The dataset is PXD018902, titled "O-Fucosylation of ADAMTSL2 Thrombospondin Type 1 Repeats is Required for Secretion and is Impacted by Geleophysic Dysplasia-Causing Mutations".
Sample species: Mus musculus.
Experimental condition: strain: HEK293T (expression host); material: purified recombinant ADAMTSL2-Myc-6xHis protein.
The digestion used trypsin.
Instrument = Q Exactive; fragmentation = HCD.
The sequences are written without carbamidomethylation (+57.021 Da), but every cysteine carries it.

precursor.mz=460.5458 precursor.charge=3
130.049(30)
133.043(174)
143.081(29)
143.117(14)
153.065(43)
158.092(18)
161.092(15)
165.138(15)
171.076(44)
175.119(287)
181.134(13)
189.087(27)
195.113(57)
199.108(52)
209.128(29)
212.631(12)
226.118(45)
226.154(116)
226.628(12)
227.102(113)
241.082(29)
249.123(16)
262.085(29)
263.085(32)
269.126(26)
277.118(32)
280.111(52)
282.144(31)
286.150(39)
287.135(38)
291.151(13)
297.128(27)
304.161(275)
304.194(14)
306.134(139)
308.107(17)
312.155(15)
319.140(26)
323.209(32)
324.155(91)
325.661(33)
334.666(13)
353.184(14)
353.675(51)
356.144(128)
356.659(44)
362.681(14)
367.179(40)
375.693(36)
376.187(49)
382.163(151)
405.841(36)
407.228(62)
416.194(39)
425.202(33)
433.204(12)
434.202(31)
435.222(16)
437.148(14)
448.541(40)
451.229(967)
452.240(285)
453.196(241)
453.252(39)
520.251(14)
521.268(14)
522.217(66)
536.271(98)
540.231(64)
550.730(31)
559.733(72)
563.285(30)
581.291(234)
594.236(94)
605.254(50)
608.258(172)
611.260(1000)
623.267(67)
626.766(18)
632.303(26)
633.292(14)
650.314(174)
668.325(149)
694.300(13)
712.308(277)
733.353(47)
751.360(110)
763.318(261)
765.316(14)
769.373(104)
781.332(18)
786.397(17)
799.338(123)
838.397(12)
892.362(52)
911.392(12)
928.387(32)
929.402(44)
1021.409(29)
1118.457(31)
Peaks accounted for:
* 175.119 = y1
* 304.161 = y2
* 451.229 = y3
* 226.118 = y3++
* 611.260 = y4
* 306.134 = y4++
* 712.308 = y5
* 356.659 = y5++
* 799.338 = y6
* 928.387 = y7
* 226.154 = b2
* 323.209 = b3
* 226.628 = b4++
* 581.291 = b5
* 291.151 = b5++
* 668.325 = b6
* 334.666 = b6++
* 769.373 = b7
* 929.402 = b8
* 158.092 = y1-NH3
* 286.150 = y2-H2O
* 287.135 = y2-NH3
* 434.202 = y3-NH3
* 594.236 = y4-NH3
* 297.128 = y4-H2O++
* 694.300 = y5-H2O
* 781.332 = y6-H2O
* 209.128 = b2-NH3
* 435.222 = b4-NH3
* 563.285 = b5-H2O
* 282.144 = b5-H2O++
* 650.314 = b6-H2O
* 325.661 = b6-H2O++
* 751.360 = b7-H2O
* 376.187 = b7-H2O++
* 911.392 = b8-H2O
* 161.092 = int. ST-CO
* 171.076 = int. ST-H2O
* 189.087 = int. ST
* 195.113 = int. PP
* 199.108 = int. PE-CO
* 227.102 = int. PE
* 249.123 = int. FE-CO
* 262.085 = int. TC
* 277.118 = int. FE
* 280.111 = int. CF-CO
* 308.107 = int. CF
* 324.155 = int. PPE
* 356.144 = int. PEE
* 437.148 = int. CFE
* 453.196 = int. PPEE
* 540.231 = int. PPEES
* 133.043 = C(cam) immonium
Sequence: KPPEESTCFER 99%
Mods: only the fixed ones
Monoisotopic mass: 1378.6187 Da
Backbone bonds with an ion: 9 of 10
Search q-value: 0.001
Precursor neutral mass: 1378.616 Da